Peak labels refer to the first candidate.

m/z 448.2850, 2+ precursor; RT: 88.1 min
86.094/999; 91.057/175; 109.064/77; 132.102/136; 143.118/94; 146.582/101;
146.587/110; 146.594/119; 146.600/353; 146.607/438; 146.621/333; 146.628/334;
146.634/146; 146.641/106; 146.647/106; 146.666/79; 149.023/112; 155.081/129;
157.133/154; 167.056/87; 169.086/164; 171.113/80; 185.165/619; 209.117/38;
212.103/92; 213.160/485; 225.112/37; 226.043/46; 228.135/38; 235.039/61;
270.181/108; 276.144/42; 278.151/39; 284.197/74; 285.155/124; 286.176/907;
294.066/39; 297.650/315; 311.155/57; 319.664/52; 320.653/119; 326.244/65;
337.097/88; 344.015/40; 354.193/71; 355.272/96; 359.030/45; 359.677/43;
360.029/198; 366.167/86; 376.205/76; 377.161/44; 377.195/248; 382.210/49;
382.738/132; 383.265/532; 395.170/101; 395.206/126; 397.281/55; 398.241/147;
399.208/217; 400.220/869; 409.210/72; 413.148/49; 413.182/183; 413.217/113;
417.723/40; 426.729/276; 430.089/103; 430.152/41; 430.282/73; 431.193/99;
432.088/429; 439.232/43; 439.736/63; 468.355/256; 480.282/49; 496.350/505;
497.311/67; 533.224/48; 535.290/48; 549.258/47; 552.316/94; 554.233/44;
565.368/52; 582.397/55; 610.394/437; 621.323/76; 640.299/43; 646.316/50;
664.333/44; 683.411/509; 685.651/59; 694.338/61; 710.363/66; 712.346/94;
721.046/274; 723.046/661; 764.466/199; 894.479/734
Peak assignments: 132.102 y1, 171.113 y2-H2O, 185.165 a2, 213.160 b2, 284.197 IIG internal, 285.155 GIN internal, 286.176 y3, 326.244 b3, 355.272 a4, 382.210 y4-H2O, 383.265 b4, 397.281 IIGI internal, 398.241 IGIN internal, 400.220 y4, 468.355 a5, 496.350 b5, 582.397 a6, 610.394 b6, 683.411 y7, 764.466 b8
Sequences that fit:
- VIIGINPGL, probability 0.99
Mods: none
Molecular formula: C42H74N10O11
Calculated mass: 894.5539 Da
Precursor mass error: +1.8 ppm
Share of listed intensity explained: 36%
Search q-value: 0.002
Order not shown by the fragments: V1-I2, P7-G8

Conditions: Source species: Homo sapiens. Sample conditions: run type: fraction series; strain: SK-N-MC expressing HLA-A*02:01; material: cells; health: Ewing sarcoma; treatment: untreated; extract: HLA class I peptides (bb7.2 immunoprecipitation); fraction: 6. Protease: none. Recorded on Orbitrap Fusion.